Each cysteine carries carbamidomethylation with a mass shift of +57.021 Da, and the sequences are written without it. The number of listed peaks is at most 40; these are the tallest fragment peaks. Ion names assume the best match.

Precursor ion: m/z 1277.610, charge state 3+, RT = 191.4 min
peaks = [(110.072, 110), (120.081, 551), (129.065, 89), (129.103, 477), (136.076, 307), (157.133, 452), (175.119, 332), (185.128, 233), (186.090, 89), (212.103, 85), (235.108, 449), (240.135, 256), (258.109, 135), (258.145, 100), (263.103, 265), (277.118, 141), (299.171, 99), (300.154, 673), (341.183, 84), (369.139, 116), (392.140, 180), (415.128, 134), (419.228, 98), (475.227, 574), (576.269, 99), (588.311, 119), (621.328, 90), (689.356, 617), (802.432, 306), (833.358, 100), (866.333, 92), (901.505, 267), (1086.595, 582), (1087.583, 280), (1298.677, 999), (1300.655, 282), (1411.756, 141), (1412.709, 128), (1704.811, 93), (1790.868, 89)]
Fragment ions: {"y1 +R": 175.12, "y4 +GNE": 475.23, "y5 +I": 588.31, "y6 +T": 689.36, "y7 +I": 802.43, "y8 +V": 901.51, "y10 +GQ": 1086.60, "y12 +PD": 1298.68, "y13 +L": 1411.76, "y16 +SYE": 1790.87, "b2 +AL": 185.13, "b3 +D": 300.15, "b5 +FE": 576.27, "b7 +QE": 833.36, "a2": 157.13, "int. DF-CO": 235.11, "int. EK-H2O": 240.14, "int. EQ": 258.11, "int. EK": 258.15, "int. DF": 263.10, "int. FE": 277.12, "F immonium": 120.08, "Y immonium": 136.08}
Match: ALDFEQEM(+15.99)ATVASSSSLEKSYELPDGQVITIGNER (prob. 90%)
Mods: oxidation on M8 | Elemental formula: C163H260N42O62S | Monoisotopic mass: 3829.8204 Da | Neutral mass: 3829.808 Da

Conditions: Species sampled: Homo sapiens. The sample: material: peripheral blood mononuclear cells; treatment: untreated control; extract: cytoplasmic proteins; method: LC-MS/MS, Q Exactive. Fragmentation used: HCD.